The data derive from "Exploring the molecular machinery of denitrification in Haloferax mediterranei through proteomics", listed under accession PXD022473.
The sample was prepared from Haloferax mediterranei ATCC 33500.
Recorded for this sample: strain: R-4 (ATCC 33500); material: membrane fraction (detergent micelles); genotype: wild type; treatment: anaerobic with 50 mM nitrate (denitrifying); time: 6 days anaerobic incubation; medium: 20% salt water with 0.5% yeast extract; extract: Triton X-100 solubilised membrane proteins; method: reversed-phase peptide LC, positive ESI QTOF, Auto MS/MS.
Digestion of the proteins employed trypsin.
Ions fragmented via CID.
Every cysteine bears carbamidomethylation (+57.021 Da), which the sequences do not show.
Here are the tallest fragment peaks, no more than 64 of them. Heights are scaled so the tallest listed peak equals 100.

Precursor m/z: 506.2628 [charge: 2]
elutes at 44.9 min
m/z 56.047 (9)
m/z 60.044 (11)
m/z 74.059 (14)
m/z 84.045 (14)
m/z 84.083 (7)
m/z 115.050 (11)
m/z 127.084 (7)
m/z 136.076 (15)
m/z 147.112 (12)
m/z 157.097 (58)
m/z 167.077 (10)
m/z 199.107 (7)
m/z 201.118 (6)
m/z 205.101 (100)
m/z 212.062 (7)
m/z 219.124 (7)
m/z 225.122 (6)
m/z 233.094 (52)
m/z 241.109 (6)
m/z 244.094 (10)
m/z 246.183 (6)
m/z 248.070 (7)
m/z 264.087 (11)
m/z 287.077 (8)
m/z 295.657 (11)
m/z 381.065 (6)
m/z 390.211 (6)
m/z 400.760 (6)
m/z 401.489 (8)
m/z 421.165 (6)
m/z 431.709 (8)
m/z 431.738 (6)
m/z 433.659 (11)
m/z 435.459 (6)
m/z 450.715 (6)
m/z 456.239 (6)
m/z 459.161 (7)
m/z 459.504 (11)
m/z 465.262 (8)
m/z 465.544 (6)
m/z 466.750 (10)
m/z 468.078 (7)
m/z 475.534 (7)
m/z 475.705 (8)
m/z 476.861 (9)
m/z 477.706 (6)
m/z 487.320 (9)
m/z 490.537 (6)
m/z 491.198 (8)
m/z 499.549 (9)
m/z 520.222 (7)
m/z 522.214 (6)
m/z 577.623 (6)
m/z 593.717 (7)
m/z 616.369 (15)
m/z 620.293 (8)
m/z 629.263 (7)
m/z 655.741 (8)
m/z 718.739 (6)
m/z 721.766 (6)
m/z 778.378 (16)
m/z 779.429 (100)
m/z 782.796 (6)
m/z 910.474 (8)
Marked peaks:
y1 147.112
y2 246.183
y4 487.320
y5 616.369
y6 779.429
y6++ 390.211
y7 910.474
b2 233.094
a1 74.059
a2 205.101
imm(E-H2O) 84.045
imm(Y) 136.076
Proposed peptides:
1) TMYEQLVK, probability 99%
Elemental formula: C45H74N10O14S
Theoretical neutral mass: 1010.5107 Da
Intensity explained: 44%
Cleavages seen: 6 of 7
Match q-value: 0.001
Protein: succinate dehydrogenase (sdhA, I3R8D5)
Position in protein: 135-142
Organism: Haloferax mediterranei
Measured neutral mass: 1010.511 Da
Cleavage: one end was not made by the enzyme
Stretches of unproven order: Q5-L6